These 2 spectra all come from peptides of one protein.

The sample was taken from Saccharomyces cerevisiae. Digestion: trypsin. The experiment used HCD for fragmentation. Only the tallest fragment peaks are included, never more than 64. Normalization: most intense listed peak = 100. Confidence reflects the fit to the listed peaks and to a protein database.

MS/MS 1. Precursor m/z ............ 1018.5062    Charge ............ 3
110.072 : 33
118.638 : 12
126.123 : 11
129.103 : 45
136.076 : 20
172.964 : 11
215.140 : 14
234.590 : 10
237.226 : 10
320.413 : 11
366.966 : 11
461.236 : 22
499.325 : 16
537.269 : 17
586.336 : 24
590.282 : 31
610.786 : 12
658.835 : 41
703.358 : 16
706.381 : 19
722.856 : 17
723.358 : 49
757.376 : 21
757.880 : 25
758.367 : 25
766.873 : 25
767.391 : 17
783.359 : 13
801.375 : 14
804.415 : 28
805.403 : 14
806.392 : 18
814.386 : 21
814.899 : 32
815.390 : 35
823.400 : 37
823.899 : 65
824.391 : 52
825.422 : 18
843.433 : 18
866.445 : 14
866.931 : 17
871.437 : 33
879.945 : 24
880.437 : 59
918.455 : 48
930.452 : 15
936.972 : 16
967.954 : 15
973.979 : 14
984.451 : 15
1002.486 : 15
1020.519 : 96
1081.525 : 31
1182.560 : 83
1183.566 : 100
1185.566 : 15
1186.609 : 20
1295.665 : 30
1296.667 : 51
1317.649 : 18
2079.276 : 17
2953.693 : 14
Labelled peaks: {"y(4)": 461.236, "y(5) +E": 590.282, "y(6) +I": 703.358, "y(7) +T": 804.415, "y(8) +N": 918.455, "y(9) +Y": 1081.525, "y(10) +T": 1182.560, "y(11) +I": 1295.665, "y(14)++ +SNL": 805.403, "b(6)": 706.381, "b(7) +H": 843.433, "b(9)++ +ET": 537.269, "b(10) +L": 1186.609, "b(12)++ +EE": 722.856, "b(14)++ +SN": 823.400, "b(15)++ +L": 879.945, "y(1)-H2O": 129.103, "b(7)-H2O": 825.422, "b(13)-H2O++": 757.376, "b(14)-H2O++": 814.386, "immonium H": 110.072, "immonium Y": 136.076, "b(13)-H2O++ 13C": 757.880, "b(14)++ 13C": 823.899, "y(10) 13C": 1183.566}
Proposed peptide: KTSEFLHETLEESNLITYNTIENAEK (0.99)

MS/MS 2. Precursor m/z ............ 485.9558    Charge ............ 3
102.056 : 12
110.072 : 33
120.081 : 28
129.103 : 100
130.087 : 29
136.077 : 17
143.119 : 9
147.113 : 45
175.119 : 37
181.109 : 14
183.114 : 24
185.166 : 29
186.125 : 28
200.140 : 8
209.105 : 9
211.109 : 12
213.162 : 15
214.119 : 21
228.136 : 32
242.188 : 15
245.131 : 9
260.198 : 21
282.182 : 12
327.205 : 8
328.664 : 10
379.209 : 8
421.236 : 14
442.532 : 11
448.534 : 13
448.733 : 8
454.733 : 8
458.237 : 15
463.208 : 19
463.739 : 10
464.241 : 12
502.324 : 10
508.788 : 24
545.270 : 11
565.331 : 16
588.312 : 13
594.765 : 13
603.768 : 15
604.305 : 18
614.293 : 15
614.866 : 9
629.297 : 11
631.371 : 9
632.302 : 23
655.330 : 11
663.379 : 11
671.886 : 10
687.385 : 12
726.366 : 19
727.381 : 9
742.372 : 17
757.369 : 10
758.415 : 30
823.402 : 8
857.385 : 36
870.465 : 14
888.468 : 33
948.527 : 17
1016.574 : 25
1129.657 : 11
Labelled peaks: {"y(1) +K": 147.113, "y(2) +I": 260.198, "y(4) +EL": 502.324, "y(5) +E": 631.371, "y(7) +EQ": 888.468, "y(8) +K": 1016.574, "y(8)++": 508.788, "y(9) +L": 1129.657, "y(9)++": 565.331, "y(10)++ +V": 614.866, "y(11)++ +N": 671.886, "b(2) +LN": 228.136, "b(3) +V": 327.205, "y(1)-H2O": 129.103, "y(1)-NH3": 130.087, "y(2)-H2O": 242.188, "y(7)-H2O": 870.465, "y(11)-NH3++": 663.379, "b(2)-NH3": 211.109, "a(2)": 200.140, "immonium E": 102.056}
Proposed peptide: LNVLKEQEELIK (0.99)
Probably co-isolated: RVSDSSPPFMFGK [z=3] - b(4) 458.237, b(5) 545.270, b(6) 632.302, y(6) 726.366

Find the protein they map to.
Mitochondrial distribution and morphology protein 38 (MDM38, Q08179).

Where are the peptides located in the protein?
KTSEFLHETLEESNLITYNTIENAEK (189-214), LNVLKEQEELIK (515-526).

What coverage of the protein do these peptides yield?
Coverage = 38/573 residues = 7%.